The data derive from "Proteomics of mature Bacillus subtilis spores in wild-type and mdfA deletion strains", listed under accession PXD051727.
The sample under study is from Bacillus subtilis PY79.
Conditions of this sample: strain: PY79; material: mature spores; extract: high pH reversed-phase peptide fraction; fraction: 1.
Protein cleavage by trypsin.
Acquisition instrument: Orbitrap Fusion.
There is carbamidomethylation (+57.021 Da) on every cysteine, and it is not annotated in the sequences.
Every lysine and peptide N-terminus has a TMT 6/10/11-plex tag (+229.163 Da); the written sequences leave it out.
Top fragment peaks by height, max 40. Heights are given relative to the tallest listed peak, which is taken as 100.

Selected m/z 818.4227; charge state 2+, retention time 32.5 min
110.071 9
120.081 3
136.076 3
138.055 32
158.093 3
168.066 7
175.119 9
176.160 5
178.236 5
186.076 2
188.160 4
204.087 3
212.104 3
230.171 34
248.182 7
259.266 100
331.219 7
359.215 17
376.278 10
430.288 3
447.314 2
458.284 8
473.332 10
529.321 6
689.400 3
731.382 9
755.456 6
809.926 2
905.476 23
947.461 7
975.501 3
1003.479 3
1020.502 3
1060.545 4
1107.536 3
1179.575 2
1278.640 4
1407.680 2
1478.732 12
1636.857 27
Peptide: EVASN(deam)SELVQSSR
How sure: 99%
Theoretical neutral mass: 1634.8314 Da
Explained intensity: 35%
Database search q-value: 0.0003
Source protein: Keratin, type I cytoskeletal 16 (KRT16, P08779)
Location: 318-330
Species: Homo sapiens
Observed mass: 1634.831 Da
Order not shown by the fragments: S6-E7, V9-S12
Fragment annotation:
158.093: y1-NH3
175.119: y1
230.171: intact tag
331.219: a1
359.215: b1
430.288: a2
458.284: b2
529.321: b3
689.400: y6
731.382: b5
905.476: y8
947.461: b7
1003.479: y9-NH3
1020.502: y9
1060.545: b8
1107.536: y10